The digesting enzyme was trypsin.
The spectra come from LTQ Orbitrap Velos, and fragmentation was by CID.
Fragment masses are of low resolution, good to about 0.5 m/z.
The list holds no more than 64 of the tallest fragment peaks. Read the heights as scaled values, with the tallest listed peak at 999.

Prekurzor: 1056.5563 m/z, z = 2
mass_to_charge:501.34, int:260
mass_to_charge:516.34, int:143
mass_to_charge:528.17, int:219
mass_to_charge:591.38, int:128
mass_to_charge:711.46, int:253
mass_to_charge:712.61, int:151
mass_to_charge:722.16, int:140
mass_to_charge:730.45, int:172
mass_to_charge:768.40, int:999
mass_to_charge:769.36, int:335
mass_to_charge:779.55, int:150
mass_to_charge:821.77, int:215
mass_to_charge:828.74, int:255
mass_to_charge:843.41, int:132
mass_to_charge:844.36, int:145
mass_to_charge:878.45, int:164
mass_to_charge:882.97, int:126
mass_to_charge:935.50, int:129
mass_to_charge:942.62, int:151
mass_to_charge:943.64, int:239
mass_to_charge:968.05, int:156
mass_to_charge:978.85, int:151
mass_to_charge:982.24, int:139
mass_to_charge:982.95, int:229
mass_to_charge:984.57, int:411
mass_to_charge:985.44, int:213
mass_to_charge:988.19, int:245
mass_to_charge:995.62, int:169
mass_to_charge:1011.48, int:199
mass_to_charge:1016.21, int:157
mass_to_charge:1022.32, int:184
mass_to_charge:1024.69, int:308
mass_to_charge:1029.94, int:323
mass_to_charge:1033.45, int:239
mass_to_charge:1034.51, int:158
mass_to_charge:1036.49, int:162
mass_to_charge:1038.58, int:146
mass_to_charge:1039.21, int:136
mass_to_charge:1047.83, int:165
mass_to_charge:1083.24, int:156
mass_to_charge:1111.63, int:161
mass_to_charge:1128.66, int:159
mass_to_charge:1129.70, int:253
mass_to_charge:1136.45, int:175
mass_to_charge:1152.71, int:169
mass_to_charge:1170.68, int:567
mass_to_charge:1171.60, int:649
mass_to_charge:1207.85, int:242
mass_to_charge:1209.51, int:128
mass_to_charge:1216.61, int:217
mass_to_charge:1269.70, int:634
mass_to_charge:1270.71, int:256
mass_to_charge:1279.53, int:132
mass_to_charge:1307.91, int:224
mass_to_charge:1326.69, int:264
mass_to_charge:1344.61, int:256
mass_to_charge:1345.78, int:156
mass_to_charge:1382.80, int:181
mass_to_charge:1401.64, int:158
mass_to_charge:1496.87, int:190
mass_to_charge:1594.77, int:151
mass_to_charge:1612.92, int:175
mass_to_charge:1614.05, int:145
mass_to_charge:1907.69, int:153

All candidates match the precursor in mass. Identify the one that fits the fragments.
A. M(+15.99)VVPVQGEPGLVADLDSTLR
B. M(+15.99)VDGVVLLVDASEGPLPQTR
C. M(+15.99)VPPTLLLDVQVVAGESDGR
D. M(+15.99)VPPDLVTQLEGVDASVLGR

Choice B, M(+15.99)VDGVVLLVDASEGPLPQTR. b and y ions that find a matching peak: 3 for A, 16 for B, 3 for C and 5 for D.

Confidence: high, 99%
Peak identities: 501.34 y4 | 711.46 y6 | 768.40 y7 | 984.57 y9 | 1170.68 y11 | 1269.70 y12 | 1382.80 y13 | 730.45 b7 | 843.41 b8 | 942.62 b9 | 1128.66 b11 | 1344.61 b13 | 1401.64 b14 | 1038.58 y10-NH3 | 1326.69 b13-H2O | 1047.83 precursor-H2O^2 | 712.61 y6 isotope | 769.36 y7 isotope | 985.44 y9 isotope | 1270.71 y12 isotope | 1345.78 b13 isotope